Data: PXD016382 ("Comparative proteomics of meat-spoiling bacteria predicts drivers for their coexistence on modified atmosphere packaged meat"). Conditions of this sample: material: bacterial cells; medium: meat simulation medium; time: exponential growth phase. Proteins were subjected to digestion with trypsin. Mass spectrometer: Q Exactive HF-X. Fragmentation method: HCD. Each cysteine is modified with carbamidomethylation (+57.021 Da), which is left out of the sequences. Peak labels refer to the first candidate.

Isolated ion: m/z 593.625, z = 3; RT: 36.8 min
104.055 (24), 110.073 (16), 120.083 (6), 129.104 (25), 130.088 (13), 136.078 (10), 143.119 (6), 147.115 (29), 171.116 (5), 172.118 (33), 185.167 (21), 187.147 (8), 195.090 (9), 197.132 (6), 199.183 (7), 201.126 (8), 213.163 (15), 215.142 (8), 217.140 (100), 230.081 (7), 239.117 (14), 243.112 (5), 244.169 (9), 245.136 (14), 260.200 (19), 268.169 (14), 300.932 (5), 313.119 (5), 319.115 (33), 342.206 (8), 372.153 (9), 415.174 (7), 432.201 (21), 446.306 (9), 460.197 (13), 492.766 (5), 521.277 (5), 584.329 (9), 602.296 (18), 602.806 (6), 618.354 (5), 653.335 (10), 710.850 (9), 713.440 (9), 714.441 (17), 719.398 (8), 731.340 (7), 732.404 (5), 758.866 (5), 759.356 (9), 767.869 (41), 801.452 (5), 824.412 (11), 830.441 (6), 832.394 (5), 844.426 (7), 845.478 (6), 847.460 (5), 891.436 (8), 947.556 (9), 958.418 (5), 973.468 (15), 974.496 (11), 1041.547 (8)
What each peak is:
y1: 147.115
y2: 260.200
y4: 446.306
y6: 618.354
y7: 719.398
y8: 847.460
y9^2+: 492.766
y10: 1041.547
y10^2+: 521.277
y11^2+: 602.806
y12^2+: 653.335
y13^2+: 710.850
y14^2+: 767.869
y15^2+: 824.412
b2: 245.136
y1-H2O: 129.104
y1-NH3: 130.088
y4-NH3^2+: 215.142
y8-NH3: 830.441
y14-H2O^2+: 758.866
y14-NH3^2+: 759.356
a2: 217.140
GH internal: 195.090
ND internal: 230.081
imm. M: 104.055
imm. H: 110.073
imm. Y: 136.078
Sequence: MINDTYGHQTGDSVLK - firm
Molecular formula: C75H119N21O27S; Calculated mass: 1777.8305 Da; Intensity explained: 51%; Bond coverage: 13 of 15; Taxon: Carnobacterium divergens
Looks chimeric with: IVEIEPSENR [z=2] - b2 213.163, b3 342.206, y5 602.296, y6 731.340, y7 844.426, y8 973.468